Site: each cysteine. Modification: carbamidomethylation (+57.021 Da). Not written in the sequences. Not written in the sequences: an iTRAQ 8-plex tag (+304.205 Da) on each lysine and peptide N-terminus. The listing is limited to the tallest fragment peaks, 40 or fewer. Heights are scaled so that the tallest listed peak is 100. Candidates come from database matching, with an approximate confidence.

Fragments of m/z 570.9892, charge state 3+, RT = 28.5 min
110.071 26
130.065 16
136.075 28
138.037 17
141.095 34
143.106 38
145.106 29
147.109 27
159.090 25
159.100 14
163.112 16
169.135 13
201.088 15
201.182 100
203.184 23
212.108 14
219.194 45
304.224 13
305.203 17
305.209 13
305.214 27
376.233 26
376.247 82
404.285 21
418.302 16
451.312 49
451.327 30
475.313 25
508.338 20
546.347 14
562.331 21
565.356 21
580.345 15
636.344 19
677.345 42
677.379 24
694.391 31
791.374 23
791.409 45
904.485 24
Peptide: AWDNLLENK
How sure: 0.99
PTMs: only the fixed ones
Chemical formula: C63[13C]14H123N19[15N]2O22
Monoisotopic mass: 1709.9562 Da
Explained intensity: 34%
Backbone bonds with an ion: 8 of 8
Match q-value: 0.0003
Measured neutral mass: 1709.946 Da
Residues the ladder does not order: none
Fragment annotation: imm W at 159.09, tag ion at 305.21, b1 at 376.25, y1 at 451.31, b2 at 562.33, y2 at 565.36, b3 at 677.35, y3-NH3 at 677.38, y3 at 694.39, b4 at 791.41, b5 at 904.49

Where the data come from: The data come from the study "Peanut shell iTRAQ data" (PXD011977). The sample was prepared from Arachis hypogaea. Conditions of this sample: run type: fraction series; material: shell; extract: high-pH reversed-phase peptide fraction; itraq channels: mixed treatment conditions. Digestion protease: trypsin. Measured on TripleTOF 5600.